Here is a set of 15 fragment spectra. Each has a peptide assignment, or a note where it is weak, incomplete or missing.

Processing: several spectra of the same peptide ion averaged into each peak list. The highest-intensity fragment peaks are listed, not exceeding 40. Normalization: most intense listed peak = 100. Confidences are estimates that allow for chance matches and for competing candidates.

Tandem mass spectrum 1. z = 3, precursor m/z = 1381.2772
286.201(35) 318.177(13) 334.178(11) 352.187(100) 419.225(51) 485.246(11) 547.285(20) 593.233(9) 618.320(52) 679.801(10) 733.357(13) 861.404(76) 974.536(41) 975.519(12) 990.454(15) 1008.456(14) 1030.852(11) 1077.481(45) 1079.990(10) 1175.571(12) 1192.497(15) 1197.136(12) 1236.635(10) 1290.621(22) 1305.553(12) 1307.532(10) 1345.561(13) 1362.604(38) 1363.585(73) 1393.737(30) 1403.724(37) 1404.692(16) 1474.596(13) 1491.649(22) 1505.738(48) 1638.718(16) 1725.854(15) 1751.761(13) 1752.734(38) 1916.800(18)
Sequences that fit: {"LGFKGETQIN(deam)SDLTGYGQWEYN(deam)FQGNN(deam)SEGADAQTGNK": "very likely, 85%"}
Elemental formula: C178H257N47O68 | Monoisotopic mass: 4140.8097 Da
Fragment matches: 419.225 -> y4+, 547.285 -> y5+ +Q, 618.320 -> y6+ +A, 733.357 -> y7+ +D, 861.404 -> y9+ +GA, 990.454 -> y10+ +E, 1077.481 -> y11+ +S, 1192.497 -> y12+ +N(deam), 1363.585 -> y14+ +GN, 1491.649 -> y15+ +Q, 1638.718 -> y16+ +F, 1916.800 -> y18+ +YN(deam), 318.177 -> b3+ +LGF, 974.536 -> b9+, 1404.692 -> b13+, 1505.738 -> b14+ +T, 1725.854 -> b16+ +GY, 1345.561 -> y14-H2O+, 1474.596 -> y15-NH3+

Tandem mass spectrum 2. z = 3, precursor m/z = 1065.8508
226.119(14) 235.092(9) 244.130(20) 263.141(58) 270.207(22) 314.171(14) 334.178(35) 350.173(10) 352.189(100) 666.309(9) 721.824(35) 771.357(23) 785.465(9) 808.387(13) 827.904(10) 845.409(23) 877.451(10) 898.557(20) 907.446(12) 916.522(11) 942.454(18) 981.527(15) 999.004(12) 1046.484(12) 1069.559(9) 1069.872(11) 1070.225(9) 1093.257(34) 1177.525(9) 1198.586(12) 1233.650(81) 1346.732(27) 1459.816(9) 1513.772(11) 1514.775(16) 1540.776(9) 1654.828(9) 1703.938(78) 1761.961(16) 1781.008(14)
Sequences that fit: {"LAEYKYYDMHQVISAALYQ(deam)VKNIMSTD": "toss-up, 55%", "LAEYKYYDMHQVISAALYQVKN(deam)IMSTD": "long shot, 35%"}
Fragment matches for the leading candidate: 235.092 -> y2+ +TD, 808.387 -> y7+, 877.451 -> y16++, 314.171 -> b3+ +LAE, 1046.484 -> b8+, 1177.525 -> b9+ +M, 721.824 -> b11++ +HQ, 771.357 -> b12++ +V, 827.904 -> b13++ +I, 942.454 -> b16++ +SAA, 999.004 -> b17++ +L

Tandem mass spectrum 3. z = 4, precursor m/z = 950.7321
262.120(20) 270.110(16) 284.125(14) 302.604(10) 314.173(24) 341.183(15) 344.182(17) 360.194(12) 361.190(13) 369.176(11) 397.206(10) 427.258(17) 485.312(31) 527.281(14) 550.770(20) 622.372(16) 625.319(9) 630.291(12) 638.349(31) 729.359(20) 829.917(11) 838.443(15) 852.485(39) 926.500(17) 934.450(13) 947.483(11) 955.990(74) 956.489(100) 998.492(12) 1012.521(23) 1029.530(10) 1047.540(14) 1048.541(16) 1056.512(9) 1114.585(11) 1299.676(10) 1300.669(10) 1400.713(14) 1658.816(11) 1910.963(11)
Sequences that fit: {"LAEIYSEAGLPDGVFN(deam)VLPGVGAETGQYLTDHPGIAK": "very likely, 90%"}
Elemental formula: C172H263N41O56 | Monoisotopic mass: 3798.8992 Da
Fragment matches: 485.312 -> y5+, 622.372 -> y6+ +H, 838.443 -> y8+ +TD, 1114.585 -> y10+ +YL, 1299.676 -> y12+ +GQ, 1400.713 -> y13+ +T, 1910.963 -> y19+, 955.990 -> y19++, 1012.521 -> y20++ +L, 314.173 -> b3+ +LAE, 427.258 -> b4+ +I, 934.450 -> b9+, 1047.540 -> b10+ +L, 360.194 -> y7-H2O++, 947.483 -> y19-NH3++, 1029.530 -> b10-H2O+, 270.110 -> internal PDG, 369.176 -> internal PDGV, 956.489 -> y19++ isotope, 1048.541 -> b10+ isotope, 1300.669 -> y12+ isotope

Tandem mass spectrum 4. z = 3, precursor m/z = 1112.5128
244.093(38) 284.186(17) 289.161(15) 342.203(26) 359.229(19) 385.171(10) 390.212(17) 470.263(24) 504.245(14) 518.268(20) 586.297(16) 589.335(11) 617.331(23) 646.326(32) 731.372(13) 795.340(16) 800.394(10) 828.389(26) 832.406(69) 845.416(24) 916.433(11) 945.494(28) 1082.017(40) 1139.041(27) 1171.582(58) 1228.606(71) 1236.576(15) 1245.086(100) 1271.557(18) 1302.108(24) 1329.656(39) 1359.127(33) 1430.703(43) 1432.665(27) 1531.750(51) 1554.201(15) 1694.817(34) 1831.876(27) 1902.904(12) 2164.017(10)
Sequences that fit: {"LLDQFN(deam)N(deam)PDNPYAHYTTTGPEIWQQTGGR": "very likely, 90%", "LLDQFNN(deam)PDN(deam)PYAHYTTTGPEIWQQTGGR": "long shot, 5%"}
Elemental formula: C148H211N39O50 | Monoisotopic mass: 3334.5167 Da
Fragment matches for the leading candidate: 289.161 -> y3+ +GGR, 390.212 -> y4+ +T, 518.268 -> y5+ +Q, 646.326 -> y6+ +Q, 832.406 -> y7+ +W, 945.494 -> y8+ +I, 1171.582 -> y10+ +PE, 586.297 -> y10++, 1228.606 -> y11+ +G, 1329.656 -> y12+ +T, 1430.703 -> y13+ +T, 1531.750 -> y14+ +T, 1694.817 -> y15+ +Y, 1831.876 -> y16+ +H, 916.433 -> y16++, 1902.904 -> y17+ +A, 1082.017 -> y19++ +PY, 1139.041 -> y20++ +N, 1245.086 -> y22++ +PD, 342.203 -> b3+ +LLD, 470.263 -> b4+ +Q, 617.331 -> b5+ +F, 1236.576 -> y22-NH3++, 589.335 -> a5+, 244.093 -> internal DQ, 385.171 -> internal TGPE, 504.245 -> internal LDQF

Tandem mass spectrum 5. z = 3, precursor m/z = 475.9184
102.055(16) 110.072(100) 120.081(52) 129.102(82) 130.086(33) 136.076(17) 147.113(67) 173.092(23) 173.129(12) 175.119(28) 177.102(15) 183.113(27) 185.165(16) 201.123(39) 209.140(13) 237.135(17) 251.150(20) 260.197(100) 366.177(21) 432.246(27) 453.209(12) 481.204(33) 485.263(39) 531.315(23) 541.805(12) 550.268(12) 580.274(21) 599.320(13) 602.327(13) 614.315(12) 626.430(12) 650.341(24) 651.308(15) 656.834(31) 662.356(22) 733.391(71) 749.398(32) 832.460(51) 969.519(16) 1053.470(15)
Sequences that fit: {"LDN(deam)LHVAMVGDLK": "near certain, 99%"}
Elemental formula: C62H104N16O20S | Monoisotopic mass: 1424.7334 Da
Fragment matches: 147.113 -> y1+ +K, 260.197 -> y2+ +L, 432.246 -> y4+ +GD, 531.315 -> y5+ +V, 662.356 -> y6+ +M, 733.391 -> y7+ +A, 832.460 -> y8+ +V, 969.519 -> y9+ +H, 485.263 -> y9++, 541.805 -> y10++ +L, 599.320 -> y11++ +N(deam), 656.834 -> y12++ +D, 129.102 -> y1-H2O+, 130.086 -> y1-NH3+, 201.123 -> a2+, 209.140 -> internal HV-CO, 237.135 -> internal HV, 251.150 -> internal LH, 366.177 -> internal N(deam)LH, 481.204 -> internal DN(deam)LH, 110.072 -> Imm-H

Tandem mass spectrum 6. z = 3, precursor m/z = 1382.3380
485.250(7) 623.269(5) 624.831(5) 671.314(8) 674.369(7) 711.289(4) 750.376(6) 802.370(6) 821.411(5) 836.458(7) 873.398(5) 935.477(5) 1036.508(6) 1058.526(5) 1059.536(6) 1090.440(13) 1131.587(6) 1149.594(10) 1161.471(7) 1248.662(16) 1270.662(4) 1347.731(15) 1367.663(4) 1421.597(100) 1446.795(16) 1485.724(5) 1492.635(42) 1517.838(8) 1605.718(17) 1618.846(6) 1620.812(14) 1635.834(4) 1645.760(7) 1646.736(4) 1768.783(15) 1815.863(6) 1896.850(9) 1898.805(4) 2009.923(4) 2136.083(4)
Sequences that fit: {"LEEHGALANTIVVVATASESAALQ(deam)YLAPYAGC(cam)AMGEYFR": "near certain, 99%"}
Elemental formula: C184H282N46O59S2 | Monoisotopic mass: 4143.9922 Da
Fragment matches: 485.250 -> y3+ +YFR, 671.314 -> y5+ +GE, 802.370 -> y6+ +M, 873.398 -> y7+ +A, 1090.440 -> y9+ +GC(cam), 1161.471 -> y10+ +A, 1421.597 -> y12+ +PY, 711.289 -> y12++, 1492.635 -> y13+ +A, 1605.718 -> y14+ +L, 1768.783 -> y15+ +Y, 750.376 -> b7+, 821.411 -> b8+ +A, 935.477 -> b9+ +N, 1036.508 -> b10+ +T, 1149.594 -> b11+ +I, 1248.662 -> b12+ +V, 624.831 -> b12++, 1347.731 -> b13+ +V, 674.369 -> b13++, 1446.795 -> b14+ +V, 1517.838 -> b15+ +A, 1270.662 -> b25++, 1131.587 -> b11-H2O+, 836.458 -> b17-H2O++, 1059.536 -> b22-NH3++

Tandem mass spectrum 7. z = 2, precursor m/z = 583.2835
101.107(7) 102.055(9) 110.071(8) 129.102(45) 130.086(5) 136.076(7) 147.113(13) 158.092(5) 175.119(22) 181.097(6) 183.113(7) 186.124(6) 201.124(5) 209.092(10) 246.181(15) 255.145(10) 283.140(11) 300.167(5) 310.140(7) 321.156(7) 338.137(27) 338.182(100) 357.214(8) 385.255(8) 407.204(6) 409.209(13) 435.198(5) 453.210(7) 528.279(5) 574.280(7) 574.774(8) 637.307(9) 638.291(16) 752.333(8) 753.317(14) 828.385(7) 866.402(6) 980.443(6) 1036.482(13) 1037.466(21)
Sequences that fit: {"KGNLDANN(deam)YR": "near certain, 98%"}
Elemental formula: C48H76N16O18 | Monoisotopic mass: 1164.5524 Da
Fragment matches: 175.119 -> y1+ +R, 338.182 -> y2+ +Y, 453.210 -> y3+ +N(deam), 638.291 -> y5+ +AN, 753.317 -> y6+ +D, 866.402 -> y7+ +L, 980.443 -> y8+ +N, 1037.466 -> y9+ +G, 186.124 -> b2+ +KG, 300.167 -> b3+ +N, 528.279 -> b5+ +LD, 828.385 -> b8+ +ANN(deam), 158.092 -> y1-NH3+, 321.156 -> y2-NH3+, 435.198 -> y3-H2O+, 283.140 -> b3-NH3+, 101.107 -> a1+, 574.280 -> precursor-H2O++, 574.774 -> precursor-NH3++, 136.076 -> Imm-Y

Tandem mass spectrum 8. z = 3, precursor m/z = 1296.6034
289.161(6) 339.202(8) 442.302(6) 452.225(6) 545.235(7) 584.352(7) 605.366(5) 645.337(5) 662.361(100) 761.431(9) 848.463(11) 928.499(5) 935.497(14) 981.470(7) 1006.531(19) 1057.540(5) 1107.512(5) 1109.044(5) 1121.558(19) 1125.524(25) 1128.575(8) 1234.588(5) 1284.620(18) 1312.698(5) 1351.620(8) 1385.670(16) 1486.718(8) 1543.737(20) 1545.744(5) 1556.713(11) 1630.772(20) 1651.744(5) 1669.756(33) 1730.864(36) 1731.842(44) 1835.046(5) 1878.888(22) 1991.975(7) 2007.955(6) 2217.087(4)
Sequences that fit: {"KTLVYC(cam)SEGSPEGFN(deam)PQ(deam)LFTSGTTYDASSVPLYNR": "near certain, 99%"}
Elemental formula: C172H255N41O60S | Monoisotopic mass: 3886.7884 Da
Fragment matches: 289.161 -> y2+ +NR, 452.225 -> y3+ +Y, 662.361 -> y5+ +PL, 761.431 -> y6+ +V, 848.463 -> y7+ +S, 935.497 -> y8+ +S, 1006.531 -> y9+ +A, 1121.558 -> y10+ +D, 1284.620 -> y11+ +Y, 1385.670 -> y12+ +T, 1486.718 -> y13+ +T, 1543.737 -> y14+ +G, 1630.772 -> y15+ +S, 1878.888 -> y17+ +FT, 1991.975 -> y18+ +L, 442.302 -> b4+, 605.366 -> b5+ +Y, 981.470 -> b8+ +C(cam)SE, 1125.524 -> b10+ +GS, 1351.620 -> b12+ +PE, 645.337 -> y5-NH3+, 1107.512 -> b10-H2O+

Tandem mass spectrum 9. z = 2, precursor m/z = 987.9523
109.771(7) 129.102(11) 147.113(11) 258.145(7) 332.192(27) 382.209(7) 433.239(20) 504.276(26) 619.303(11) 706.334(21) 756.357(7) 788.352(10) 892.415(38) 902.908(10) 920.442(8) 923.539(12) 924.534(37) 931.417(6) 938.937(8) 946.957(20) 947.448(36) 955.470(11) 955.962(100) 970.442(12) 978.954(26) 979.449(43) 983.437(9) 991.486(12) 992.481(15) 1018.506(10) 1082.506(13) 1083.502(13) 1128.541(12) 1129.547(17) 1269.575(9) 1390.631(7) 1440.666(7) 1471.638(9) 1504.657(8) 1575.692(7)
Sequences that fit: {"LGTQANN(deam)M(ox)HVWSDATGQK": "likely, 80%", "LGTQAN(deam)NM(ox)HVWSDATGQK": "long shot, 20%"}
Fragment matches for the leading candidate: 147.113 -> y1+ +K, 332.192 -> y3+ +GQ, 433.239 -> y4+ +T, 504.276 -> y5+ +A, 619.303 -> y6+ +D, 706.334 -> y7+ +S, 892.415 -> y8+ +W, 991.486 -> y9+ +V, 1128.541 -> y10+ +H, 1390.631 -> y12+ +N(deam)M(ox), 1504.657 -> y13+ +N, 1575.692 -> y14+ +A, 788.352 -> y14++, 902.908 -> y16++ +TQ, 931.417 -> y17++ +G, 1083.502 -> b10+, 1269.575 -> b11+ +W, 1471.638 -> b13+ +SD, 129.102 -> y1-H2O+, 258.145 -> y2-NH3+, 1440.666 -> y13-CH4SO+, 756.357 -> y14-CH4SO++, 382.209 -> b4-H2O+, 955.962 -> precursor-CH4SO++, 978.954 -> precursor-H2O++, 979.449 -> precursor-NH3++

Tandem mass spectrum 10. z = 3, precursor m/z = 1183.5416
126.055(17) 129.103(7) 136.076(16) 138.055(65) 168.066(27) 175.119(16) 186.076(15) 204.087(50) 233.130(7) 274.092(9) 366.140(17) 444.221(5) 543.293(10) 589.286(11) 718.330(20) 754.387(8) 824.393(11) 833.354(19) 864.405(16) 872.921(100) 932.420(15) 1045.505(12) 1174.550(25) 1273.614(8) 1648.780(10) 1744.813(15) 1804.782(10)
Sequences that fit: {"LFNHLENNQSQSN(deam)GGYPPYNVELVDENHYR": "toss-up, 60%", "LFNHLENN(deam)QSQSNGGYPPYNVELVDENHYR": "long shot, 15%", "LFNHLEN(deam)NQSQSNGGYPPYNVELVDENHYR": "long shot, 10%"}
Fragment matches for the leading candidate: 175.119 -> y1+ +R, 589.286 -> y4+ +NHY, 718.330 -> y5+ +E, 833.354 -> y6+ +D, 932.420 -> y7+ +V, 1045.505 -> y8+ +L, 1174.550 -> y9+ +E, 1273.614 -> y10+ +V, 824.393 -> y13++ +PYN, 1744.813 -> y14+ +P, 872.921 -> y14++, 754.387 -> b6+, 1804.782 -> b16+, 864.405 -> y14-NH3++, 136.076 -> Imm-Y

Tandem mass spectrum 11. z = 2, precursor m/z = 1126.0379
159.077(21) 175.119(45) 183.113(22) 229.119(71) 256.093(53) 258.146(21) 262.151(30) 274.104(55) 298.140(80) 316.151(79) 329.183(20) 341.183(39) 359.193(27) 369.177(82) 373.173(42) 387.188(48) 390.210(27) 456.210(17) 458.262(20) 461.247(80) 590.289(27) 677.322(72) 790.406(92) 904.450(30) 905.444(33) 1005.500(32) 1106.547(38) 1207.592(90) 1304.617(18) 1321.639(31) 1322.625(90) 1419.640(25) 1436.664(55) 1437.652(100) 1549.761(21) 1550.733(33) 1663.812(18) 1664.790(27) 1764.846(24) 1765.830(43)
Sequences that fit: {"LDSAVTNLN(deam)N(deam)TTTNLSEAQSR": "toss-up, 45%", "LDSAVTN(deam)LNN(deam)TTTNLSEAQSR": "long shot, 30%", "LDSAVTN(deam)LN(deam)NTTTNLSEAQSR": "long shot, 25%"}
Fragment matches for the leading candidate: 175.119 -> y1+ +R, 262.151 -> y2+ +S, 390.210 -> y3+ +Q, 461.247 -> y4+ +A, 590.289 -> y5+ +E, 677.322 -> y6+ +S, 790.406 -> y7+ +L, 904.450 -> y8+ +N, 1005.500 -> y9+ +T, 1106.547 -> y10+ +T, 1207.592 -> y11+ +T, 1322.625 -> y12+ +N(deam), 1437.652 -> y13+ +N(deam), 1550.733 -> y14+ +L, 1765.830 -> y16+ +TN, 229.119 -> b2+ +LD, 316.151 -> b3+ +S, 387.188 -> b4+ +A, 1304.617 -> y12-H2O+, 1419.640 -> y13-H2O+, 298.140 -> b3-H2O+, 369.177 -> b4-H2O+, 359.193 -> a4+, 159.077 -> internal SA, 256.093 -> internal DSA-H2O, 258.146 -> internal SAV, 274.104 -> internal DSA, 329.183 -> internal TNL, 373.173 -> internal DSAV, 905.444 -> y8+ isotope

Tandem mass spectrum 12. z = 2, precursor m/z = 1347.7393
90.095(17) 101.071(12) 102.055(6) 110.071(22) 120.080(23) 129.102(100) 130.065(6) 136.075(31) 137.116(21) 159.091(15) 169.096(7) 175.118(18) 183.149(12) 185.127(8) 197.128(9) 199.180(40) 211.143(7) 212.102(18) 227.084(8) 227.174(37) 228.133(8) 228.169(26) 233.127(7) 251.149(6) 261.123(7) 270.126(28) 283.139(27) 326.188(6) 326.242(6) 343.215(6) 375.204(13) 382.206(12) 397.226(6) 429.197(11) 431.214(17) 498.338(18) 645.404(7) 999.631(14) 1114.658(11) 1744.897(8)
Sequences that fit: {"LIVKPNAVN(deam)GELSEDDIQLFPLLR": "likely, 70%", "LIVKPN(deam)AVNGELSEDDIQLFPLLR": "long shot, 20%"}
Fragment matches for the leading candidate: 175.118 -> y1+ +R, 498.338 -> y4+ +PLL, 645.404 -> y5+ +F, 999.631 -> y8+ +IQL, 1114.658 -> y9+ +D, 1744.897 -> y15+, 227.174 -> b2+ +LI, 326.242 -> b3+ +V, 199.180 -> a2+, 283.139 -> internal PNA, 382.206 -> internal PNAV, 101.071 -> Imm-Q, 102.055 -> Imm-E, 120.080 -> Imm-F

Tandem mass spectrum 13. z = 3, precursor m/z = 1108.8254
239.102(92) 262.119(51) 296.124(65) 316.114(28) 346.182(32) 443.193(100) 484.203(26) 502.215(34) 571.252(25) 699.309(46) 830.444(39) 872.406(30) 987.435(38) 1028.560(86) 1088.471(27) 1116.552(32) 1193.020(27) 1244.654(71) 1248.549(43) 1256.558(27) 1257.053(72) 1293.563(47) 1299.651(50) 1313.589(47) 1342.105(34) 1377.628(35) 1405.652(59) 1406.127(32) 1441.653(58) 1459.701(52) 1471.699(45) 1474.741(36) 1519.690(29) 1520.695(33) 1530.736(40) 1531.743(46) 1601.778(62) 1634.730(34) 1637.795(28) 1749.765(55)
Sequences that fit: {"LGWSQYHDTGFINN(deam)N(deam)GPTHENQLGAGAFGGY": "long shot, 30%", "LGWSQYHDTGFIN(deam)NN(deam)GPTHENQLGAGAFGGY": "long shot, 25%", "LGWSQYHDTGFIN(deam)NNGPTHEN(deam)QLGAGAFGGY": "long shot, 20%", "LGWSQYHDTGFINNN(deam)GPTHEN(deam)QLGAGAFGGY": "long shot, 10%"}
Fragment matches for the leading candidate: 239.102 -> y2+ +GY, 296.124 -> y3+ +G, 443.193 -> y4+ +F, 571.252 -> y6+ +GA, 699.309 -> y8+ +GA, 872.406 -> b7+, 987.435 -> b8+ +D, 1088.471 -> b9+ +T, 1405.652 -> b12+ +GFI, 1519.690 -> b13+ +N, 1634.730 -> b14+ +N(deam), 1749.765 -> b15+ +N(deam), 1193.020 -> b21++, 1257.053 -> b22++ +Q, 1313.589 -> b23++ +L, 1342.105 -> b24++ +G, 1377.628 -> b25++ +A, 1406.127 -> b26++ +G, 1441.653 -> b27++ +A, 1248.549 -> b22-NH3++, 262.119 -> internal FGG, 1520.695 -> b13+ isotope

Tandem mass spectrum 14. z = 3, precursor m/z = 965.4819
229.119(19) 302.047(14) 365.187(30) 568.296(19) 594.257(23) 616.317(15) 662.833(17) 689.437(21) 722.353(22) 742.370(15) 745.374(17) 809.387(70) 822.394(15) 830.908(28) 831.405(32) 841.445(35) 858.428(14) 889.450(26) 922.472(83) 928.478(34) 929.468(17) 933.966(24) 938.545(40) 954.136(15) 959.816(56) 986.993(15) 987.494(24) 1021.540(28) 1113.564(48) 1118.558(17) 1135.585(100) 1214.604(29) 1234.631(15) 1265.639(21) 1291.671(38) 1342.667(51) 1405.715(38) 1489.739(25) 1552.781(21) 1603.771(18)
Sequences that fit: {"LDEIDRVSGQTQFNGVNVLSKNDSMK": "near certain, 99%"}
Elemental formula: C121H200N36O44S | Monoisotopic mass: 2893.4240 Da
Fragment matches: 365.187 -> y3+ +SMK, 594.257 -> y5+ +ND, 722.353 -> y6+ +K, 809.387 -> y7+ +S, 922.472 -> y8+ +L, 1021.540 -> y9+ +V, 1135.585 -> y10+ +N, 568.296 -> y10++, 1291.671 -> y12+ +GV, 1405.715 -> y13+ +N, 1552.781 -> y14+ +F, 889.450 -> y24+++, 229.119 -> b2+ +LD, 742.370 -> b6+, 841.445 -> b7+ +V, 928.478 -> b8+ +S, 1113.564 -> b10+ +GQ, 1214.604 -> b11+ +T, 1342.667 -> b12+ +Q, 1489.739 -> b13+ +F, 745.374 -> b13++, 1603.771 -> b14+ +N, 830.908 -> b15++ +G, 986.993 -> b18++ +VNV, 1265.639 -> b23++, 1118.558 -> y10-NH3+, 662.833 -> b12-H2O++, 822.394 -> b15-NH3++, 959.816 -> precursor-NH3+++, 831.405 -> b15++ isotope, 929.468 -> b8+ isotope, 987.494 -> b18++ isotope

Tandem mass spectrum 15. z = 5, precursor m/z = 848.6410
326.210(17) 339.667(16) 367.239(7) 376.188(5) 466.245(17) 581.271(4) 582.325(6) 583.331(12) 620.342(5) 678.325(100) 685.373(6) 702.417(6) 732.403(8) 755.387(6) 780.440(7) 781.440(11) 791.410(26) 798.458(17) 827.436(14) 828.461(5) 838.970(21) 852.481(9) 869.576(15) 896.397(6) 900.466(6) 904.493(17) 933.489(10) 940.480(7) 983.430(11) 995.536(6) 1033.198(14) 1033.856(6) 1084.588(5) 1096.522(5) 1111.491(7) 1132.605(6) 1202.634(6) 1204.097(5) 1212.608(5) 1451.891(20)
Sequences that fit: {"LATVWNIPVATN(deam)VATADFIIQSPHFNDAVDILIPDYQR": "long shot, 30%", "LATVWNIPVATNVATADFIIQSPHFN(deam)DAVDILIPDYQR": "long shot, 25%"}
Fragment matches for the leading candidate: 466.245 -> y3+ +YQR, 581.271 -> y4+ +D, 678.325 -> y5+ +P, 339.667 -> y5++, 791.410 -> y6+ +I, 904.493 -> y7+ +L, 1132.605 -> y9+ +DI, 685.373 -> b6+, 798.458 -> b7+ +I, 367.239 -> b4-H2O+, 780.440 -> b7-H2O+, 781.440 -> b7-NH3+, 376.188 -> internal DFI

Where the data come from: The sample under study is from Escherichia coli. Ion dissociation was performed by HCD.